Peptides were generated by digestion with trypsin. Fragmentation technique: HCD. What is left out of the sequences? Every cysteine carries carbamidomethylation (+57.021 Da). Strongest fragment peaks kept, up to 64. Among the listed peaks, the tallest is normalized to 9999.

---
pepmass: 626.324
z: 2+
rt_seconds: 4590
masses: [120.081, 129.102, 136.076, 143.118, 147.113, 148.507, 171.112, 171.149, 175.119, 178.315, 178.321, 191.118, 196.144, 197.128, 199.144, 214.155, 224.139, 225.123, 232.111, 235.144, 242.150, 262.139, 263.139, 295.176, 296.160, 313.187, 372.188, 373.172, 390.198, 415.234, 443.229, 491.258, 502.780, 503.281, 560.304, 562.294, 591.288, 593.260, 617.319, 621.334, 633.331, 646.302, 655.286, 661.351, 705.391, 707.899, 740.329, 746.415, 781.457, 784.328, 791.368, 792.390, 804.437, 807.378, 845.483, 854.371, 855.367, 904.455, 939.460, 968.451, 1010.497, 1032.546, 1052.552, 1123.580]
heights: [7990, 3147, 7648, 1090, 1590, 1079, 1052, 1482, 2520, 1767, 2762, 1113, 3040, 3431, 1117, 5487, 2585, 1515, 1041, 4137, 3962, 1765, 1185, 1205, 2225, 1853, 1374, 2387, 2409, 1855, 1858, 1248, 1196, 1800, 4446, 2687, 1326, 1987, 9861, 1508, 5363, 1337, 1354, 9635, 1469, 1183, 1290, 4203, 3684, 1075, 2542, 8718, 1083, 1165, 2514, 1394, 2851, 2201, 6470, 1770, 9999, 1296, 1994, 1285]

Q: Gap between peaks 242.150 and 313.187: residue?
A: Measured gap 71.037 versus residue mass 71.037: a match to alanine (A).

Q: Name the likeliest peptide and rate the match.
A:
* QLAFMTGIQDK - confident

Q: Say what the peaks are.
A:
y1 147.113
y2 262.139
y3 390.198
y4 503.281
y5 560.304
y6 661.351
y7 792.390
y8 939.460
y9 1010.497
y10 1123.580
y10++ 562.294
b2 242.150
b3 313.187
y1-H2O 129.102
y3-H2O 372.188
y3-NH3 373.172
b2-H2O 224.139
b2-NH3 225.123
b3-H2O 295.176
b3-NH3 296.160
b4-NH3 443.229
a2 214.155
p-H2O++ 617.319
internal GI-CO 143.118
internal GI 171.112
imm(F) 120.081

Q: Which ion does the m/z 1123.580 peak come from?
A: m/z 1123.580 is assigned as y10, that is, the last 10 residues (LAFMTGIQDK), charge 1+.

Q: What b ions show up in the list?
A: b2 and b3.

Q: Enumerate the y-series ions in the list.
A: y1, y2, y3, y4, y5, y6, y7, y8, y9 and y10.

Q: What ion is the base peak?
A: The peak at m/z 1010.497 belongs to y9, i.e. the last 9 residues (AFMTGIQDK), charge 1+.